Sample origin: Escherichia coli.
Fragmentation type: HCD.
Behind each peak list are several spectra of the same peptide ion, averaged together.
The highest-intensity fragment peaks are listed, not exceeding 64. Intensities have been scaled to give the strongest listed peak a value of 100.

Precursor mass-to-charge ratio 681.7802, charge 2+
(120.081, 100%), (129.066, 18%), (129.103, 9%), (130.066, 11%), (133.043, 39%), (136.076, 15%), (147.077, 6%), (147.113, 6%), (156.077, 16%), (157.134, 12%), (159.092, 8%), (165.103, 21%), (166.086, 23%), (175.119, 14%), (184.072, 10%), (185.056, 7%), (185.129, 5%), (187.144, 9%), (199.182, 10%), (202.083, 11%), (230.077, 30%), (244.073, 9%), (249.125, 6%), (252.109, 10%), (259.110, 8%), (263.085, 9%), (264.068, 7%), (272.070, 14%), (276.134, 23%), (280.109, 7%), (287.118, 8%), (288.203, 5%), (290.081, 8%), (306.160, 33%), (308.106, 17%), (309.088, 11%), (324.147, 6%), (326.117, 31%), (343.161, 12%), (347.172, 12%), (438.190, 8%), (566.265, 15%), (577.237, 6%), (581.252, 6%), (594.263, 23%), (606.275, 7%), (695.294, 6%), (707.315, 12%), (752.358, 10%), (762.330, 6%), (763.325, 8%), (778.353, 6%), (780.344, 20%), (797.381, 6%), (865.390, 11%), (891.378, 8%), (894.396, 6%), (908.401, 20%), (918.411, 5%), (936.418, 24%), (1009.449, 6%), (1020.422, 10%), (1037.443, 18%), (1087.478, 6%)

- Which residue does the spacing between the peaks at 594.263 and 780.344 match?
  The spacing comes out at 186.081. That corresponds to tryptophan (W), residue mass 186.079.

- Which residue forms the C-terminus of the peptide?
  Phenylalanine, symbol F.

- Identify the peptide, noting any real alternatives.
  * NDINHWQEC(+57.02)F 99%

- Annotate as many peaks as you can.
  120.081	immonium F
133.043	immonium C(cam)
159.092	immonium W
166.086	y1
202.083	a2
230.077	b2
308.106	y2-H2O
326.117	y2
343.161	b3
438.190	int(NHW)
566.265	a5
577.237	b5-NH3
581.252	int(HWQE)
594.263	b5
752.358	a6
762.330	b6-H2O
780.344	b6
891.378	b7-NH3
908.401	b7
1009.449	a8
1037.443	b8

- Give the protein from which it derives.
  Trehalose-6-phosphate synthase (otsA, P31677), residues 438 to 447.

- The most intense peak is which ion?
  mz=120.081; ion=immonium F; description=the immonium ion of phenylalanine

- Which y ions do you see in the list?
  y1 and y2.